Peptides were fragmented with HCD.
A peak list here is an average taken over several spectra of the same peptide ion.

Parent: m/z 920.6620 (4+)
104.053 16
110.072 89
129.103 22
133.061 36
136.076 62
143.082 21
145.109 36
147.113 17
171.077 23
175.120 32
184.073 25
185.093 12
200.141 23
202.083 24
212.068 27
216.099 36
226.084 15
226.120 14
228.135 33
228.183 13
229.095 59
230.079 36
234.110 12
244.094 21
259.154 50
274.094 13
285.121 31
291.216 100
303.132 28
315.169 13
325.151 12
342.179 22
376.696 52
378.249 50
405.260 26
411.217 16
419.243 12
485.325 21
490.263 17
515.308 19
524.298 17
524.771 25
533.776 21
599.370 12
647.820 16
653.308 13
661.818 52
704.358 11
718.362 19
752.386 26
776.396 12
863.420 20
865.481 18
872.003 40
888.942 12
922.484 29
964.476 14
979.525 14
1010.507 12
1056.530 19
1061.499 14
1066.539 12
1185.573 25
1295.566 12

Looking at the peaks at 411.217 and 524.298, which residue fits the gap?
The interval measures 113.081 and matches leucine or isoleucine (L/I), residue mass 113.084.

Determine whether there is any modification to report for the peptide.
Yes, it bears an iTRAQ 4-plex tag on the N-terminus, carbamidomethylation on C19, carbamidomethylation on C25 and an iTRAQ 4-plex tag on K29.

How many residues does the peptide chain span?
29 residues.

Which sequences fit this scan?
(itraq4)-EHINNLNSINNLDNMNETC(cam)DDTTSC(cam)THSK(itraq4)
Probability correct: 0.99

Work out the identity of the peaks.
104.053: immonium M; 110.072: immonium H; 145.109: whole tag; 291.216: y_1; 315.169: internal LNS; 342.179: internal INN; 376.696: b_5^2; 378.249: y_2; 411.217: b_2; 490.263: b_7^2; 515.308: y_3; 524.298: b_3; 524.771: b_8-H2O^2; 533.776: b_8^2; 704.358: b_11^2; 752.386: b_5; 776.396: y_5; 863.420: y_6; 865.481: b_6; 964.476: y_7; 979.525: b_7; 1066.539: b_8; 1295.566: y_10

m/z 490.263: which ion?
At m/z 490.263: b_7^2, corresponding to the first 7 residues (EHINNLN), charge 2+.

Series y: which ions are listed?
y1, y2, y3, y5, y6, y7 and y10.